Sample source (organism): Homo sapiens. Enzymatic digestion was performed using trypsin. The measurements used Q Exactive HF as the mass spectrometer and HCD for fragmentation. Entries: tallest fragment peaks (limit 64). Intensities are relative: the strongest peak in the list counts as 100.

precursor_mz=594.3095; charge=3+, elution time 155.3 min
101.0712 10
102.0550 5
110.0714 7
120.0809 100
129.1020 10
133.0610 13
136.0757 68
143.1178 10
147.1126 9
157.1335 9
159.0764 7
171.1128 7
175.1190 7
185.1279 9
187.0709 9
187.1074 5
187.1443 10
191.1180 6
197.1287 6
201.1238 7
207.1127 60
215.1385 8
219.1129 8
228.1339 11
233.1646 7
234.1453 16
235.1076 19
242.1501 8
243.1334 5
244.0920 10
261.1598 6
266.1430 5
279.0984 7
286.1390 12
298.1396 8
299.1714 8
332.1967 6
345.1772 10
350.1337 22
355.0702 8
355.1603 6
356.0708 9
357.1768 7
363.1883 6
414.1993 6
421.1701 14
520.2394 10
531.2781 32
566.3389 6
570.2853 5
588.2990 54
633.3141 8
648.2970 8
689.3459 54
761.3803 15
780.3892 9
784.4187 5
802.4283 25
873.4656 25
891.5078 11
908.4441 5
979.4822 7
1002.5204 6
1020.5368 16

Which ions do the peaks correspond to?
y1 +K = 147.1126, y2 +S = 234.1453, y3 +E = 363.1883, y5 +PA = 531.2781, y5++ = 266.1430, y6 +G = 588.2990, y7 +T = 689.3459, y7++ = 345.1772, y8 +L = 802.4283, y9 +A = 873.4656, y10 +F = 1020.5368, b2 +AY = 235.1076, b3 +D = 350.1337, b4 +A = 421.1701, b5 +V = 520.2394, b6 +Q = 648.2970, b7 +L = 761.3803, b8 +F = 908.4441, b9 +A = 979.4822, y1-H2O = 129.1020, y6-H2O = 570.2853, y6-NH3++ = 286.1390, y8-H2O = 784.4187, y10-H2O = 1002.5204, a2 = 207.1127, int. AV-CO = 143.1178, int. AL-CO = 157.1335, int. TG = 159.0764, int. AV = 171.1128, int. AL = 185.1279, int. DA = 187.0709, int. LT-CO = 187.1443, int. FA-CO = 191.1180, int. LT-H2O = 197.1287, int. LT = 215.1385, int. FA = 219.1129, int. VQ = 228.1339, int. LF-CO = 233.1646, int. QL = 242.1501, int. LF = 261.1598, int. YD = 279.0984, int. PAE = 298.1396, int. AVQ = 299.1714, int. LFA = 332.1967, int. GPAE = 355.1603, int. DAVQ = 414.1993, immonium Q = 101.0712, immonium E = 102.0550, immonium F = 120.0809, immonium Y = 136.0757

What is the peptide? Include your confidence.
AYDAVQLFALTGPAESK - 0.99

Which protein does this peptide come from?
Guanine nucleotide-binding protein G(z) subunit alpha (GNAZ, P19086), residues 101 to 117.

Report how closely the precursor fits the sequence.
Using the theoretical m/z of 594.3087, one obtains an error of +1.3 ppm.